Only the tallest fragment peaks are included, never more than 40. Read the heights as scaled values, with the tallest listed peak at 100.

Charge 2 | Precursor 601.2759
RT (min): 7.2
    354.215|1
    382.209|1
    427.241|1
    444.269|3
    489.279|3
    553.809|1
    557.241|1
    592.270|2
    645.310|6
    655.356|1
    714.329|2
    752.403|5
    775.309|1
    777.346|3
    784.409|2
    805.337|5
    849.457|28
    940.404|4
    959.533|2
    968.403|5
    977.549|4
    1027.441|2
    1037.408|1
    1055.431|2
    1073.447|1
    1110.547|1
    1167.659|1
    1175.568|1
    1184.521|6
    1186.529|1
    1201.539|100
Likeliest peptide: RAQAW[Dioxidation]C[Carbamidomethyl]YSK
Probability: 0.40
Marked peaks:
p 1201.54
b5 645.31
b6 805.34
b7 968.40
a7 940.40
a6 777.35
b8 1055.43
p-H2O++ 592.27
y8-H2O 1027.44
b4 427.24
y4 557.24
y5 775.31

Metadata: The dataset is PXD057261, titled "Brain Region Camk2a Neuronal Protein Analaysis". The biological material was derived from Mus musculus. Experimental condition: extract: BONCAT-labelled protein enrichment (DBCO beads). Protein digestion was performed with trypsin. Instrument | timsTOF Pro.